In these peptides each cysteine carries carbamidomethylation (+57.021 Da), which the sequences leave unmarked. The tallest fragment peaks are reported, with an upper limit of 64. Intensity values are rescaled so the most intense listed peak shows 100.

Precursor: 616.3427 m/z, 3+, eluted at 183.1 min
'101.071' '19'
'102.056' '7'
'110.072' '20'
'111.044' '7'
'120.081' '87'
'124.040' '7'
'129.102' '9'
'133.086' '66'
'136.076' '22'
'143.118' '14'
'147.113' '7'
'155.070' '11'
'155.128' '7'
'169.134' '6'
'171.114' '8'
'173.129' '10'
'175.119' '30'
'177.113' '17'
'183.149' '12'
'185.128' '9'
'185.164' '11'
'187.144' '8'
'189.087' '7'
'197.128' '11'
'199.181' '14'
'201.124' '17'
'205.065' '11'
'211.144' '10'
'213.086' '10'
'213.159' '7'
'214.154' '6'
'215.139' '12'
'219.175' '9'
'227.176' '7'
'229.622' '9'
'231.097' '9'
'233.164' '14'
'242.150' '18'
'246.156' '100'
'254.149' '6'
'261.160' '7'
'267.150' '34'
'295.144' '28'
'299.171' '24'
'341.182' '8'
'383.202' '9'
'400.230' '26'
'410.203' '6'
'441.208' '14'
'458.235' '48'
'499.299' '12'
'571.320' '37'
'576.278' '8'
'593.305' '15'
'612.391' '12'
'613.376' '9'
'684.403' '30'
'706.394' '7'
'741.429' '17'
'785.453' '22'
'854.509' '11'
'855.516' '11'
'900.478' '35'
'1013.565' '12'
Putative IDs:
* FFLQGIQLN[Deamidated]TILPDAR (prob. 99%)
Modified residues: deamidation on N9
Theoretical neutral mass: 1845.9989 Da
Precursor error: +4.0 ppm
Observed mass: 1846.006 Da
Peak assignments: 101.07 (imm Q) | 120.08 (imm F) | 143.12 (internal GI-CO) | 171.11 (internal GI) | 175.12 (y1) | 183.15 (internal LP-CO) | 187.14 (internal TI-CO) | 197.13 (internal TI-H2O) | 199.18 (internal IL-CO) | 211.14 (internal LP) | 213.09 (internal PD) | 214.15 (internal LQ-CO) | 215.14 (internal TI) | 227.18 (internal IL) | 229.62 (y4(2+)) | 233.16 (internal FL-CO) | 242.15 (internal LQ) | 246.16 (y2) | 261.16 (internal FL) | 267.15 (a2) | 295.14 (b2) | 299.17 (internal LQG) | 441.21 (y4-NH3) | 458.24 (y4) | 571.32 (y5) | 576.28 (b5-NH3) | 593.31 (b5) | 684.40 (y6) | 706.39 (b6) | 785.45 (y7) | 900.48 (y8) | 1013.57 (y9)

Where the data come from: The sample was taken from Homo sapiens. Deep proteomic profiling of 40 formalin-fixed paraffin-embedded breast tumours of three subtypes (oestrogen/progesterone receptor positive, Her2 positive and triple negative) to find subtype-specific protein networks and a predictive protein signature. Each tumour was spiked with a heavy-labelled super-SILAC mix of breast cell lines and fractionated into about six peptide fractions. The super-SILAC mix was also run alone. Sample details: material: breast tumour tissue (FFPE) spiked with super-SILAC mix. Digested with trypsin. Fragmented by HCD.